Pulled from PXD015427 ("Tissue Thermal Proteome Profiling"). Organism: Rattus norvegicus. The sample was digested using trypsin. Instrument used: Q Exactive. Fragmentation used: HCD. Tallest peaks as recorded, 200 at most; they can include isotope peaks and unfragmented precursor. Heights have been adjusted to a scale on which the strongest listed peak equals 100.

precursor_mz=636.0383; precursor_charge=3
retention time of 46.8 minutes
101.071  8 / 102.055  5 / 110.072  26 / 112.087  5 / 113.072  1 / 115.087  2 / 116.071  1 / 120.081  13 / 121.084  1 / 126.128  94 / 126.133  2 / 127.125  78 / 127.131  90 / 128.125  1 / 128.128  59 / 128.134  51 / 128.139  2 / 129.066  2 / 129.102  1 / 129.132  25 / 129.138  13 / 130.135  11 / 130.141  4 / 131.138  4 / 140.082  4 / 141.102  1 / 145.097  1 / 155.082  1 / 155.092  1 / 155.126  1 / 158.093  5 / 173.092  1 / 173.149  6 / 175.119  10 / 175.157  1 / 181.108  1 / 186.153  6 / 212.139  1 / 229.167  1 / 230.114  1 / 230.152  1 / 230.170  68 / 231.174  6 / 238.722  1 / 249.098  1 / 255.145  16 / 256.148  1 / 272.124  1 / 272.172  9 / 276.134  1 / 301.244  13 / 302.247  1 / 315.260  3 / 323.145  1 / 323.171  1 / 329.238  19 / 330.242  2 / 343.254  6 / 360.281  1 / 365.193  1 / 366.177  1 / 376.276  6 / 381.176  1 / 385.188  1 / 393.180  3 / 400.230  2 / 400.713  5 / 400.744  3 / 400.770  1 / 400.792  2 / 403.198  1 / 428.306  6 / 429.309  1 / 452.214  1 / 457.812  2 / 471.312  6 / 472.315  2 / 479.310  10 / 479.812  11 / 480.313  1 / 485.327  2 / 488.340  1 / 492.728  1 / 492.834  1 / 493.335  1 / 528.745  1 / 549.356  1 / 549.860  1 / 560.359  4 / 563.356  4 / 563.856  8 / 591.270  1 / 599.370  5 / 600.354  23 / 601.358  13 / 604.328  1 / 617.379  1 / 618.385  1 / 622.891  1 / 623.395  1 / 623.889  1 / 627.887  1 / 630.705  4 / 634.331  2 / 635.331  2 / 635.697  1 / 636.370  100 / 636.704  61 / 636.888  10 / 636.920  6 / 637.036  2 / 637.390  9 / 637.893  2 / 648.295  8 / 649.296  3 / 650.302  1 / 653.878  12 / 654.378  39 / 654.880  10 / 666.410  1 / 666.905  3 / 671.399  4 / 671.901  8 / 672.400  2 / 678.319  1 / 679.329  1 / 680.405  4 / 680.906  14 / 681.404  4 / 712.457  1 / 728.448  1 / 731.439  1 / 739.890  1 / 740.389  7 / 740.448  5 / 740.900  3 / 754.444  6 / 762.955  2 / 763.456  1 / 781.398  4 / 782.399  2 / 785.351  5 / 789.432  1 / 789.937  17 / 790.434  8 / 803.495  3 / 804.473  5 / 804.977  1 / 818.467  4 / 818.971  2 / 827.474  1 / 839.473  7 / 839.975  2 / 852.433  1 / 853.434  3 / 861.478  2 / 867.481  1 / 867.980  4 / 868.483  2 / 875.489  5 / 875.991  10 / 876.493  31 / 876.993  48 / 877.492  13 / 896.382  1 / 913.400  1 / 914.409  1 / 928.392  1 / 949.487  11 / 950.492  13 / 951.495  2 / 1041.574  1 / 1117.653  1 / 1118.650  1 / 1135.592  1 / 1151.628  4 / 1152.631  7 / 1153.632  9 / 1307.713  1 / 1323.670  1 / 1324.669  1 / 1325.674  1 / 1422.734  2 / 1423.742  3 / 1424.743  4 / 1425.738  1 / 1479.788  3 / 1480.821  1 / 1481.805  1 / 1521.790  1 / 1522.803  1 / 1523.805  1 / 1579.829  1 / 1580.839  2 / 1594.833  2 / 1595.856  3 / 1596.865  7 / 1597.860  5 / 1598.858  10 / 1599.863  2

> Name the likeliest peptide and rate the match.
(+229.16)-VVGDK(+229.16)PAFSFQPR
Conf.: 99%

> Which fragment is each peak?
imm Q = 101.071, imm R-17 = 112.087, imm F = 120.081, imm F isotope = 121.084, tag reporter = 126.128, tag reporter = 126.133, tag reporter = 127.125, tag reporter = 127.131, tag reporter = 128.125, tag reporter = 128.128, tag reporter = 128.134, tag reporter = 128.139, tag reporter = 129.132, tag reporter = 129.138, tag reporter = 130.135, tag reporter = 130.141, tag reporter = 131.138, y1-17 = 158.093, y1 = 175.119, cleaved tag = 230.170, cleaved tag isotope = 231.174, y2-17 = 255.145, y2-17 isotope = 256.148, int VGD = 272.124, y2 = 272.172, a1 = 301.244, a1 isotope = 302.247, b1 = 329.238, b1 isotope = 330.242, y3 = 400.230, int PAFS = 403.198, b2 = 428.306, b2 isotope = 429.309, b5^2 = 479.310, b5^2 isotope = 479.812, b5^2 2nd isotope = 480.313, b3 = 485.327, b7^2 = 563.356, b4 = 600.354, b4 isotope = 601.358, b8-18^2 = 627.887, y5 = 634.331, y9^2 = 653.878, b9-18^2 = 671.399, int PAFSFQ = 678.319, int PAFSFQ isotope = 679.329, b9^2 = 680.405, y6 = 781.398, y6 isotope = 782.399, y12^2 = 789.432, y7 = 852.433, y8 = 949.487

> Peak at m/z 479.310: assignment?
Assignment for m/z 479.310: b5^2, i.e. the first 5 residues (VVGDK), charge 2+.

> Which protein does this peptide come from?
Serine--tRNA ligase, mitochondrial (Sars2, D3ZM09), residues 191 to 203.